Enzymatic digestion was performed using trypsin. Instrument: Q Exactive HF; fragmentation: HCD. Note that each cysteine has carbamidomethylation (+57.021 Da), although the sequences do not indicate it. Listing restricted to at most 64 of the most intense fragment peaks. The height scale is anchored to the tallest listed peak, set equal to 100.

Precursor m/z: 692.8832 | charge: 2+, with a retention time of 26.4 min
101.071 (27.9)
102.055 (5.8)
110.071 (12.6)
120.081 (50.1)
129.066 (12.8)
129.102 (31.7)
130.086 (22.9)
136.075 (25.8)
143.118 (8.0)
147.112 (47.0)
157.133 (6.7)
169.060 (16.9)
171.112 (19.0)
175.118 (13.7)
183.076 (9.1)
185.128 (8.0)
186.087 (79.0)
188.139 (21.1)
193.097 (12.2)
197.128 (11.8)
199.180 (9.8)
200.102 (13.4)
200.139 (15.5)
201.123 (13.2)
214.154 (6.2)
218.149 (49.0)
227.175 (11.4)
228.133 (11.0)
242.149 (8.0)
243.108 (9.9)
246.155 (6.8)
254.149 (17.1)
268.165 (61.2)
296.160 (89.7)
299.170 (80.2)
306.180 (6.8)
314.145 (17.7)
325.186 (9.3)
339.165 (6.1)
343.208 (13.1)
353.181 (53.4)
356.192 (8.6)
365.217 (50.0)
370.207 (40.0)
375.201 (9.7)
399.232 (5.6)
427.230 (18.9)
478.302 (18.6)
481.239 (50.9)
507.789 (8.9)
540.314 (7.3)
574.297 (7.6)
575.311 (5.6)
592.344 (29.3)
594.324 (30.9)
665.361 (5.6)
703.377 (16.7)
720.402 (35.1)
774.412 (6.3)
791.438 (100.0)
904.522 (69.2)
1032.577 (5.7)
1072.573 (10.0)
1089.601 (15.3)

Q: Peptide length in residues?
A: A total of 13 residues.

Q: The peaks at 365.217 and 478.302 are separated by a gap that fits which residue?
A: The step is 113.085; leucine or isoleucine (L/I) has residue mass 113.084 and matches it.

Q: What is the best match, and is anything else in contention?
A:
1) [Gln->pyro-Glu]-QAIGQLAQNLFAK: 0.99

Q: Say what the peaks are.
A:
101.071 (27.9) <immonium Q>
102.055 (5.8) <n/a>
110.071 (12.6) <n/a>
120.081 (50.1) <immonium F>
129.066 (12.8) <n/a>
129.102 (31.7) <y1-H2O>
130.086 (22.9) <y1-NH3>
136.075 (25.8) <n/a>
143.118 (8.0) <internal IG-CO>
147.112 (47.0) <y1>
157.133 (6.7) <internal AI-CO>
169.060 (16.9) <n/a>
171.112 (19.0) <internal IG>
175.118 (13.7) <n/a>
183.076 (9.1) <b2>
185.128 (8.0) <internal AI>
186.087 (79.0) <internal GQ>
188.139 (21.1) <n/a>
193.097 (12.2) <n/a>
197.128 (11.8) <n/a>
199.180 (9.8) <n/a>
200.102 (13.4) <internal AQ>
200.139 (15.5) <y2-H2O>
201.123 (13.2) <y2-NH3>
214.154 (6.2) <internal QL-CO>
218.149 (49.0) <y2>
227.175 (11.4) <n/a>
228.133 (11.0) <internal NL>
242.149 (8.0) <internal QL>
243.108 (9.9) <internal QN>
246.155 (6.8) <n/a>
254.149 (17.1) <n/a>
268.165 (61.2) <a3>
296.160 (89.7) <b3>
299.170 (80.2) <internal IGQ>
306.180 (6.8) <n/a>
314.145 (17.7) <internal AQN>
325.186 (9.3) <a4>
339.165 (6.1) <n/a>
343.208 (13.1) <n/a>
353.181 (53.4) <b4>
356.192 (8.6) <internal QNL>
365.217 (50.0) <y3>
370.207 (40.0) <internal AIGQ>
375.201 (9.7) <internal NLF>
399.232 (5.6) <n/a>
427.230 (18.9) <internal LAQN>
478.302 (18.6) <y4>
481.239 (50.9) <b5>
507.789 (8.9) <n/a>
540.314 (7.3) <n/a>
574.297 (7.6) <n/a>
575.311 (5.6) <n/a>
592.344 (29.3) <y5>
594.324 (30.9) <b6>
665.361 (5.6) <b7>
703.377 (16.7) <y6-NH3>
720.402 (35.1) <y6>
774.412 (6.3) <y7-NH3>
791.438 (100.0) <y7>
904.522 (69.2) <y8>
1032.577 (5.7) <y9>
1072.573 (10.0) <y10-NH3>
1089.601 (15.3) <y10>

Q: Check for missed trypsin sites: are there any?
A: Zero.

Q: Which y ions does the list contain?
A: y1, y2, y3, y4, y5, y6, y7, y8, y9 and y10.

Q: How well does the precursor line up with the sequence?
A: Theoretical m/z = 692.8828, thus error = +0.6 ppm.

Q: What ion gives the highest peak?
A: At m/z 791.438 the ion is y7, which denotes the last 7 residues (AQNLFAK), charge 1+.